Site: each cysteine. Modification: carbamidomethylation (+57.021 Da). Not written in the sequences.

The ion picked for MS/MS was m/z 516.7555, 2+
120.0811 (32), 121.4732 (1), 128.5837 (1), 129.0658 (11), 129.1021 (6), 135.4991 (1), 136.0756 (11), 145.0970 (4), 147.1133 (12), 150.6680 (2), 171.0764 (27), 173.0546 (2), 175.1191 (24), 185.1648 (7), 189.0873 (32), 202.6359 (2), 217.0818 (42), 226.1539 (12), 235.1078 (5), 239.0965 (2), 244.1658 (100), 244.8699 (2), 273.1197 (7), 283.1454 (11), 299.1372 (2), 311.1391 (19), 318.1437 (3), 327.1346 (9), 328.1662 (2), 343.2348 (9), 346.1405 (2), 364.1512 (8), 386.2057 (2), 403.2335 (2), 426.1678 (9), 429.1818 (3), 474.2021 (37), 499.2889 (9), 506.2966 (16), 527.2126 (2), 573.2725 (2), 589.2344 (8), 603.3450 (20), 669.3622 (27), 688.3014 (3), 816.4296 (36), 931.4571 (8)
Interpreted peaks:
y1 +K	147.1133
y2 +P	244.1658
y3 +V	343.2348
y4 +Y	506.2966
y5 +Y	669.3622
y6 +F	816.4296
y7 +D	931.4571
b2 +TD	217.0818
b3 +F	364.1512
b4 +Y	527.2126
y1-H2O	129.1021
y2-H2O	226.1539
b3-H2O	346.1405
a2	189.0873
FY-CO internal	283.1454
YY-CO internal	299.1372
FY internal	311.1391
YY internal	327.1346
DFY internal	426.1678
FYY internal	474.2021
FYYV internal	573.2725
DFYY internal	589.2344
imm. F	120.0811
imm. Y	136.0756
ID: TDFYYVPK
Reliability: very high, 99%
Close rivals: n/a
Chemical formula: C51H69N9O14
Calculated monoisotopic mass: 1031.4964 Da
Precursor error: +0.0 ppm
Intensity explained: 76%
Cleavages seen: 7 of 7
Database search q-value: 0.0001
Source protein: NudC domain-containing protein 3 (LOC113492086, A0A7E5VA71)
Location: 39-46
Organism: Trichoplusia ni
Observed mass: 1031.496 Da

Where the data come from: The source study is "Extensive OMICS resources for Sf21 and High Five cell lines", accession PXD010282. Species listed for the study: Spodoptera frugiperda and Trichoplusia ni. Recorded for this sample: strain: High Five; material: cells; extract: tryptic peptides, high pH reversed-phase prefractionated; method: MaxQuant Andromeda peak list, HCD FTMS. Digestion enzyme: trypsin. Where isotope peaks gave a fragment's charge, it was converted to its singly charged m/z.